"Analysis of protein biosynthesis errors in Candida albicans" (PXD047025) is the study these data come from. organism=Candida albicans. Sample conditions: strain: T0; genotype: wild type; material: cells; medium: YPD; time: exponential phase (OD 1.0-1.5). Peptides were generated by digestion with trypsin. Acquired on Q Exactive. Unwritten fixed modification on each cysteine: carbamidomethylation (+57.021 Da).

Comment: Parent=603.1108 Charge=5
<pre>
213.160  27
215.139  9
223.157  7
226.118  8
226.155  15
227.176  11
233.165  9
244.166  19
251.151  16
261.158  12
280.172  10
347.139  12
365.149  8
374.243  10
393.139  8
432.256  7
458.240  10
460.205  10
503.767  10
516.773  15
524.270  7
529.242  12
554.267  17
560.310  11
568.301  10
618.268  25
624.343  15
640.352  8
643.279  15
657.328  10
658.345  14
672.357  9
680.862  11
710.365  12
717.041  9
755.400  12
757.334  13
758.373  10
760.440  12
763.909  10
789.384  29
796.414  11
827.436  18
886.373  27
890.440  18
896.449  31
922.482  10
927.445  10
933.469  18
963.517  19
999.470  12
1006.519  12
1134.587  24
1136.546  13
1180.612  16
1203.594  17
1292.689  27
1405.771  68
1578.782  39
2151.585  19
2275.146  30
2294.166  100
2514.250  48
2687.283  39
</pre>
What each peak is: 244.17 = y_2 +PK; 503.77 = y_8++; 1134.59 = y_10 +GA; 624.34 = y_11++ +L; 827.44 = y_14++ +KDY; 2294.17 = y_19; 2514.25 = y_21 +GY; 213.16 = b_2 +VL; 226.16 = y_2-H2O; 760.44 = y_6-H2O; 393.14 = int GDGY
Interpretation: VLIGDGYFDQLHKDYLGANNDKYKPK (confidence 0.90)
PTMs: none
Formula: C138H207N35O41
Calculated mass: 3010.5189 Da
Share of listed intensity explained: 26%
Cleavages seen: 8 of 25
From protein: Uncharacterized protein (CAALFM_C400050WA, A0A1D8PL18)
Residues: 112-137
Residues whose order the peaks leave open: V1-L2, I3-D5, G6-Y7, F8-H12, K13-Y15, G17-A18, N19-K24, P25-K26